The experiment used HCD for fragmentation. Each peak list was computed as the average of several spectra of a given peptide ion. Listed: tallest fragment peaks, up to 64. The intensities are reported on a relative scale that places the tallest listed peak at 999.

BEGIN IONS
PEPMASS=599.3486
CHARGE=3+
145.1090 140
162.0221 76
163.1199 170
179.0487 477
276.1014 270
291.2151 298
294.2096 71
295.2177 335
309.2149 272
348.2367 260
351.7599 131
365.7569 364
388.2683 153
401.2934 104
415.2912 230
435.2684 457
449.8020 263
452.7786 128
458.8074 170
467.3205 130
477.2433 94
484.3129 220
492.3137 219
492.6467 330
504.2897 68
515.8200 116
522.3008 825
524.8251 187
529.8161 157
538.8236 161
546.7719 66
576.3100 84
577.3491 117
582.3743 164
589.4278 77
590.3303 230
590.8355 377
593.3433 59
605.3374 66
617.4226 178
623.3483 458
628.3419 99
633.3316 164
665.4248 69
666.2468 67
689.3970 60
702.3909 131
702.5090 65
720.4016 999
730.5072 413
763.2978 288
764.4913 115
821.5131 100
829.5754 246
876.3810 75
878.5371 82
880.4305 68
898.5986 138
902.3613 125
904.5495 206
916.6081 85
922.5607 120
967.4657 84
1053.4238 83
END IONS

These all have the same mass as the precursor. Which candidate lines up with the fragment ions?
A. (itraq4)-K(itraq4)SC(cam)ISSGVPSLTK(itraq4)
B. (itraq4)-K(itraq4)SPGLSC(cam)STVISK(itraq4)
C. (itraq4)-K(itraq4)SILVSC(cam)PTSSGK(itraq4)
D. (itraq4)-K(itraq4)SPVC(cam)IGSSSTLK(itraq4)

C
Series b and y, matched ions: 1 for A, 1 for B, 17 for C and 2 for D.

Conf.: near certain
Annotated peaks:
* 145.1090 = cleaved tag
* 291.2151 = y1
* 309.2149 = b3++
* 348.2367 = y2
* 365.7569 = b4++
* 415.2912 = b5++
* 435.2684 = y3
* 449.8020 = b6-H2O++
* 458.8074 = b6++
* 504.2897 = y4-H2O
* 522.3008 = y4
* 529.8161 = b7-H2O++
* 538.8236 = b7++
* 589.4278 = a3
* 593.3433 = p-H2O+++
* 605.3374 = y5-H2O
* 617.4226 = b3
* 623.3483 = y5
* 702.3909 = y6-H2O
* 702.5090 = a4
* 720.4016 = y6
* 730.5072 = b4
* 829.5754 = b5
* 880.4305 = y7
* 898.5986 = b6-H2O
* 916.6081 = b6
* 967.4657 = y8